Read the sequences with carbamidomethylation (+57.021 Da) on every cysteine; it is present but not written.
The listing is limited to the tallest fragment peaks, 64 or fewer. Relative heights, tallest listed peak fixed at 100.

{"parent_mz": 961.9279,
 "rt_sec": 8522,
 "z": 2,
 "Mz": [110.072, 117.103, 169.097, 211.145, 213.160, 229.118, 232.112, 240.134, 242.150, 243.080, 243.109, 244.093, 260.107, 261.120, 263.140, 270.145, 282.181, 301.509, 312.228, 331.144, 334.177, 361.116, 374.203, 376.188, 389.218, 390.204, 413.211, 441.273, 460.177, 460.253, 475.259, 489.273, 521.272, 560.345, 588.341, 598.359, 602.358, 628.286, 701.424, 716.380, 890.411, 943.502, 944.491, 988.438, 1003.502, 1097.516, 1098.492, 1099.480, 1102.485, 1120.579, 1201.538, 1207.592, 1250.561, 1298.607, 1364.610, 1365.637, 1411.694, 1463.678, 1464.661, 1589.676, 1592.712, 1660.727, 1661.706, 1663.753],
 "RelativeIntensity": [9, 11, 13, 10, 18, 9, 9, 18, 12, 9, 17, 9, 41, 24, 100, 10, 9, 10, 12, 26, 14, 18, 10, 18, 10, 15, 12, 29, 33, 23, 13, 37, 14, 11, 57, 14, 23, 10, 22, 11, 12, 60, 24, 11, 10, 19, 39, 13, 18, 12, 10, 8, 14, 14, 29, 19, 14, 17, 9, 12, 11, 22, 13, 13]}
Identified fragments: 263.140: y2 | 334.177: y3 | 890.411: y8 | 1003.502: y9 | 1250.561: y11 | 1364.610: y12 | 1463.678: y13 | 1592.712: y14 | 1663.753: y15 | 260.107: b2 | 331.144: b3 | 1589.676: b14 | 1660.727: b15 | 232.112: a2 | 361.116: int. CAE | 110.072: immonium H
Candidate: VCAEVNSCLSQHGFAPF
Reliability: 0.99
Modifications: only the fixed ones; Share of listed intensity explained: 30%; Cleavages seen: 9 of 16; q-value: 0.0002; From protein: T-complex 11 like 1 (TCP11L1, A0A8V0ZIR8); Location: 419-435; Precursor neutral mass: 1921.841 Da; Order taken from the database: V1-C2, S7-C8, S10-F14, P16-F17

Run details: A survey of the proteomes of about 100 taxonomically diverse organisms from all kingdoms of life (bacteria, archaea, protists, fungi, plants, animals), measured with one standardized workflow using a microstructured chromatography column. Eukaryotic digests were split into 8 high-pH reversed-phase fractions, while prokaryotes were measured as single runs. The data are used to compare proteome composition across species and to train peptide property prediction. Cleaved with trypsin. The peptide ions were fragmented by HCD; the mass spectrometer was Q Exactive.